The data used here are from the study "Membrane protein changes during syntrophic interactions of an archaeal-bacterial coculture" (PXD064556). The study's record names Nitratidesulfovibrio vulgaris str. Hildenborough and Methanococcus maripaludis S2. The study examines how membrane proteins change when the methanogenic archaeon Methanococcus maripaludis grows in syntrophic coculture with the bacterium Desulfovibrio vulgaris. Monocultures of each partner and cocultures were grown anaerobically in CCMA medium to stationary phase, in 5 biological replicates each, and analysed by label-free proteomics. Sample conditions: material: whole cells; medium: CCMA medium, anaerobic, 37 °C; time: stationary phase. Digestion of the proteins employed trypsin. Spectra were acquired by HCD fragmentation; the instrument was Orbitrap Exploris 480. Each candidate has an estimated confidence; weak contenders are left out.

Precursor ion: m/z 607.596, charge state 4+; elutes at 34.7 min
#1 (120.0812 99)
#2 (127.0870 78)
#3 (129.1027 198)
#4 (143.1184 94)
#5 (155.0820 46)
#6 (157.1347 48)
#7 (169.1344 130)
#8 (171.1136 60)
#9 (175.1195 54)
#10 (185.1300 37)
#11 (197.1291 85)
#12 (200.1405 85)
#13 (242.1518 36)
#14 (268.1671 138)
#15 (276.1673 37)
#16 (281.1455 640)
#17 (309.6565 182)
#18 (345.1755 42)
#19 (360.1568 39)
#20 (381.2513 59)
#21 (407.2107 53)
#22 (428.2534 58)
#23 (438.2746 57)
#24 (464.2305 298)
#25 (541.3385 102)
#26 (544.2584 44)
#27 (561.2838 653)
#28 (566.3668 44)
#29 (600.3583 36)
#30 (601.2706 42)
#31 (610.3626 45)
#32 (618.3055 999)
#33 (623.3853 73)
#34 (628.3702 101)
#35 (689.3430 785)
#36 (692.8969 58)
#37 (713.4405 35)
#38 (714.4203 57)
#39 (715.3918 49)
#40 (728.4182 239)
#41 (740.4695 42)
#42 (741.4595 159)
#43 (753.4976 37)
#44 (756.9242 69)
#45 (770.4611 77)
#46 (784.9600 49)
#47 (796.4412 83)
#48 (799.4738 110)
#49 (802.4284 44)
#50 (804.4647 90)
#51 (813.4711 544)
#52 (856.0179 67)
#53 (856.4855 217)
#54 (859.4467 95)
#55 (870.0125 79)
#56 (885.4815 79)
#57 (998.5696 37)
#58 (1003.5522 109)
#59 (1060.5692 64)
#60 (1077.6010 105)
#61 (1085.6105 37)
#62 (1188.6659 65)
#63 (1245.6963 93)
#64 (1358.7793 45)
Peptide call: KIADLSLDFGKPVALGIAGPGMTR
Confidence in the match: 0.99
Modified residues: none
Formula: C109H183N29O31S
Monoisotopic mass: 2426.3356 Da
Explained intensity: 82%
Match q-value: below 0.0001
Protein match: 6,7-dimethyl-8-ribityllumazine synthase (ribH, P61730)
Location: 86-109
Neutral mass: 2426.355 Da
Residues whose order the peaks leave open: K1-D4, P12-V13
Annotation: 120.0812 (imm. F); 127.0870 (internal GP-CO); 143.1184 (internal VA-CO); 155.0820 (internal GP); 157.1347 (internal IA-CO); 169.1344 (internal PV-CO); 171.1136 (internal VA); 175.1195 (y1+); 185.1300 (internal IA); 197.1291 (internal PV); 242.1518 (internal ALG); 268.1671 (internal PVA); 276.1673 (y2+); 281.1455 (y5++); 309.6565 (y6++); 345.1755 (y7++); 381.2513 (internal PVAL); 407.2107 (y3+); 428.2534 (b4+); 438.2746 (internal PVALG); 464.2305 (y4+); 541.3385 (b5+); 544.2584 (y5-NH3+); 561.2838 (y5+); 610.3626 (b6-H2O+); 618.3055 (y6+); 628.3702 (b6+); 689.3430 (y7+); 692.8969 (b13++); 728.4182 (b14++); 741.4595 (b7+); 784.9600 (b15++); 802.4284 (y8+); 804.4647 (b16-H2O++); 813.4711 (b16++); 856.4855 (b8+); 859.4467 (y9+); 870.0125 (b17++); 1003.5522 (b9+); 1060.5692 (b10+); 1188.6659 (b11+)